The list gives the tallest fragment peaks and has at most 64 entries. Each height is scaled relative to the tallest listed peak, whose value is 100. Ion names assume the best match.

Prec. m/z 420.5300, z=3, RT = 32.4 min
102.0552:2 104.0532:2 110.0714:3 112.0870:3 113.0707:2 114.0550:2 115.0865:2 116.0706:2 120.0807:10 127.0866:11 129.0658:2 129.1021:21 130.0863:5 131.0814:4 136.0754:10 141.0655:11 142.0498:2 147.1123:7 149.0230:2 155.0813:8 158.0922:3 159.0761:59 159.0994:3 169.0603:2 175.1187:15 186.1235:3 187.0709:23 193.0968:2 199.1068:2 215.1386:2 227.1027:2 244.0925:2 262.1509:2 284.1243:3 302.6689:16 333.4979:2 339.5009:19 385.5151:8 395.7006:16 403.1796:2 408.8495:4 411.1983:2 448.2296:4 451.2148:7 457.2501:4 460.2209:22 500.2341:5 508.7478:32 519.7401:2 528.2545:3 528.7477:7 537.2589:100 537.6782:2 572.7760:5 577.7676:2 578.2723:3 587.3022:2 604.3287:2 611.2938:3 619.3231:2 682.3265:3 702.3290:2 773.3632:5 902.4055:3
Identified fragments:
m/z 102.06: imm. E
m/z 112.09: imm. R-NH3
m/z 127.09: internal-GP-CO
m/z 129.07: internal-AG
m/z 155.08: internal-GP
m/z 158.09: y1-NH3+
m/z 159.08: a2+
m/z 169.06: b2-H2O+
m/z 175.12: y1+
m/z 187.07: b2+
m/z 199.11: internal-PE-CO
m/z 227.10: internal-PE
m/z 244.09: b3+
m/z 262.15: y2+
m/z 284.12: internal-GPE
m/z 302.67: y4++
m/z 339.50: y8+++
m/z 395.70: y6++
m/z 448.23: y3+
m/z 451.21: y7-H2O++
m/z 460.22: y7++
m/z 500.23: y8-NH3++
m/z 508.75: y8++
m/z 528.25: y9-H2O++
m/z 528.75: y9-NH3++
m/z 537.26: y9++
m/z 572.78: y10++
m/z 587.30: y4-NH3+
m/z 604.33: y4+
m/z 702.33: y5-NH3+
m/z 773.36: y6-NH3+
m/z 902.41: y7-NH3+
Candidate peptides: {"DAGPEADRWSR": "confident, 99%"}
Modifications: none | Molecular formula: C52H78N18O19 | Calculated mass: 1258.5691 Da | Bond coverage: 9 of 10 | From protein: Uncharacterized protein (AXG93_517s1380, A0A176VJN6) | Protein positions: 301-311

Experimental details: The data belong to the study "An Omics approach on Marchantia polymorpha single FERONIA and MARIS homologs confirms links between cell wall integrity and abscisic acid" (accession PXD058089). Organism of origin: Marchantia polymorpha. Conditions of this sample: run type: fraction series; material: thallus with rhizoids; pooled conditions: Tak-1, Tak-2, Mpfer-1, Mpmri-1; extract: strong cation exchange fractionation; fraction: SCX fraction 8. Cleaved with trypsin. Measured on Q Exactive Plus (HCD).